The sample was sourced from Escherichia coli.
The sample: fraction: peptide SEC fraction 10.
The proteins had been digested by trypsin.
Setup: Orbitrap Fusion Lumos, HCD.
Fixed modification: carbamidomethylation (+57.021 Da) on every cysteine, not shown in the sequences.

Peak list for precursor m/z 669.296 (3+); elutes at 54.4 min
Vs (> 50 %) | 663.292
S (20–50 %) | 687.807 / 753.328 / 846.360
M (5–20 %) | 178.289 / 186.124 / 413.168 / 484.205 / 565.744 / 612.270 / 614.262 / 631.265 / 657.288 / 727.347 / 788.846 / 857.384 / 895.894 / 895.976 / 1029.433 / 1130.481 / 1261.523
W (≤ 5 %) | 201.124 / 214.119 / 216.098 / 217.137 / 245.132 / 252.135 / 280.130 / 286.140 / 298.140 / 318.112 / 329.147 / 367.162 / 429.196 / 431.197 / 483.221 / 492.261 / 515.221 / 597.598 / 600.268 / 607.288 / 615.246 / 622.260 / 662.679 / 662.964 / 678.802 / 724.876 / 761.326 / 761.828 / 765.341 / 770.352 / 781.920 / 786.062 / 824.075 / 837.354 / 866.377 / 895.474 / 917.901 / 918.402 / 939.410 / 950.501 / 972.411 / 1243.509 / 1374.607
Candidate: QSVDAMLMTGDSYDCGKK [99%]
Modifications: only the fixed ones | Molecular formula: C81H132N22O31S3 | Monoisotopic mass: 2004.8591 Da | Matched intensity: 80% | Bond coverage: 14 of 17 | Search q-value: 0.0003 | From protein: UTP--glucose-1-phosphate uridylyltransferase (galF, P0AAB7) | Taxon: Escherichia coli | Neutral mass: 2004.866 Da | Order not fixed by the main ion series: C15-K18
What each peak is: {"int GK": 186.124, "b2+": 216.098, "int ML-CO": 217.137, "int ML": 245.132, "int VDA": 286.140, "b3-NH3+": 298.140, "int DAM": 318.112, "b4-NH3+": 413.168, "y7++": 429.196, "int DAML": 431.197, "b5-H2O+": 483.221, "b5-NH3+": 484.205, "y4+": 492.261, "y9++": 515.221, "y10++": 565.744, "y16+++": 597.598, "y5+": 607.288, "b6-H2O+": 614.262, "b6-NH3+": 615.246, "y11-H2O++": 622.260, "y11++": 631.265, "prec-H2O+++": 663.292, "y12-H2O++": 678.802, "y12++": 687.807, "b7-H2O+": 727.347, "y13++": 753.328, "y6+": 770.352, "y14++": 788.846, "y15-H2O++": 837.354, "y15++": 846.360, "y7+": 857.384, "y16++": 895.894, "y17++": 939.410, "y8+": 972.411, "y9+": 1029.433, "y10+": 1130.481, "y11-H2O+": 1243.509, "y11+": 1261.523, "y12+": 1374.607}